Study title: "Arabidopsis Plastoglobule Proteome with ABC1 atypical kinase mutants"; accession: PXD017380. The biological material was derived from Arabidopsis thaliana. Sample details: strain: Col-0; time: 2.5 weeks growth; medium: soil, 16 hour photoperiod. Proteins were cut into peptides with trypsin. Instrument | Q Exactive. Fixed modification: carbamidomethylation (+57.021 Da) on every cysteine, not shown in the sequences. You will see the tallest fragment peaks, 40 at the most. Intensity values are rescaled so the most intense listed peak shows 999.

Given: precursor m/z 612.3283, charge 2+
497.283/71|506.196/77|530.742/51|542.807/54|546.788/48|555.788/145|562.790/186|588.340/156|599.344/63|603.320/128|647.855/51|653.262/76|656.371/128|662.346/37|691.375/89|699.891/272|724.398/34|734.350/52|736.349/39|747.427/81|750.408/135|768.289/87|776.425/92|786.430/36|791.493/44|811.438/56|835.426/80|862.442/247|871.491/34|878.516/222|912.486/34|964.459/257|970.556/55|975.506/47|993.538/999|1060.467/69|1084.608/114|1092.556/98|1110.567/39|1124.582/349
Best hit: VMDSFRVEKI (secure, 99%)
Mods: none
Molecular formula: C54H90N14O16S
Cleavages seen: 8 of 9
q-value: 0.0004
Source protein: PsbP domain-containing protein 1, chloroplastic (PPD1, O23403)
Residues: 278-287
Fragment ions:
497.283/71 y8^2|506.196/77 unknown|530.742/51 unknown|542.807/54 unknown|546.788/48 b9^2|555.788/145 unknown|562.790/186 y9^2|588.340/156 unknown|599.344/63 unknown|603.320/128 p-H2O^2|647.855/51 unknown|653.262/76 unknown|656.371/128 unknown|662.346/37 unknown|691.375/89 unknown|699.891/272 unknown|724.398/34 unknown|734.350/52 unknown|736.349/39 b6|747.427/81 unknown|750.408/135 unknown|768.289/87 unknown|776.425/92 unknown|786.430/36 unknown|791.493/44 y6|811.438/56 unknown|835.426/80 b7|862.442/247 unknown|871.491/34 unknown|878.516/222 y7|912.486/34 unknown|964.459/257 b8|970.556/55 unknown|975.506/47 unknown|993.538/999 y8|1060.467/69 unknown|1084.608/114 unknown|1092.556/98 b9|1110.567/39 unknown|1124.582/349 y9